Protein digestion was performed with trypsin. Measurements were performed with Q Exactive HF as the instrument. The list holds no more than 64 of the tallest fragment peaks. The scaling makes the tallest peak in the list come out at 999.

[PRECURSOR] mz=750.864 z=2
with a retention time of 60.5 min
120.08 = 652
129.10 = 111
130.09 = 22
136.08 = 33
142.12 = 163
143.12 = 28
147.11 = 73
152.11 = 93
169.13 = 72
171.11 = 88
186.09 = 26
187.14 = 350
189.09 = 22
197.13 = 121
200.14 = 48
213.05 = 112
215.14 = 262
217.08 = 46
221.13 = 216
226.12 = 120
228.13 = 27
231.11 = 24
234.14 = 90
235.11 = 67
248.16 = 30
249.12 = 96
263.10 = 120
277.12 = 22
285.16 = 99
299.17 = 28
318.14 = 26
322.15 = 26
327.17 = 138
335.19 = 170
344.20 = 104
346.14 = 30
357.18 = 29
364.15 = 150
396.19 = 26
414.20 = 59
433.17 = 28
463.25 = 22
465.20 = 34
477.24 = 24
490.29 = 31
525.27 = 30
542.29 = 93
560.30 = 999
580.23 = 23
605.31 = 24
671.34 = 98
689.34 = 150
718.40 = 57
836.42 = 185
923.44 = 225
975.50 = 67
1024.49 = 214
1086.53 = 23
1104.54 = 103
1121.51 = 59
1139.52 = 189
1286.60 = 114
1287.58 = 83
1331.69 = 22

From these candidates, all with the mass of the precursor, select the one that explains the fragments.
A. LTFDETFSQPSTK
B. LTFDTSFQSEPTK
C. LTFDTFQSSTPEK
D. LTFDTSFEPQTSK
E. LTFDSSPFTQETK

D, LTFDTSFEPQTSK. Ion matches (b and y): 9 for A, 10 for B, 7 for C, 13 for D and 7 for E.

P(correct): 99%
Fragment annotation: 147.11: y1 | 234.14: y2 | 335.19: y3 | 463.25: y4 | 560.30: y5 | 689.34: y6 | 836.42: y7 | 923.44: y8 | 1024.49: y9 | 1139.52: y10 | 1286.60: y11 | 215.14: b2 | 477.24: b4 | 129.10: y1-18 | 130.09: y1-17 | 542.29: y5-18 | 671.34: y6-18 | 1121.51: y10-18 | 197.13: b2-18 | 344.20: b3-18 | 187.14: a2 | 189.09: internal-TS | 217.08: internal-DT | 221.13: internal-TF-28 | 226.12: internal-PQ | 231.11: internal-TF-18 | 235.11: internal-SF | 249.12: internal-TF | 263.10: internal-FD | 277.12: internal-FE | 327.17: internal-PQT | 346.14: internal-TFD-18 | 364.15: internal-TFD | 414.20: internal-PQTS | 465.20: internal-TFDT | 120.08: imm F
Further peaks fit a co-eluting peptide: VANLEEQLDLETK, 2+, precursor 751.39. Ions: 171.11: b2 | 248.16: y2 | 285.16: b3 | 490.29: y4 | 605.31: y5 | 718.40: y6 | 975.50: y8 | 1104.54: y9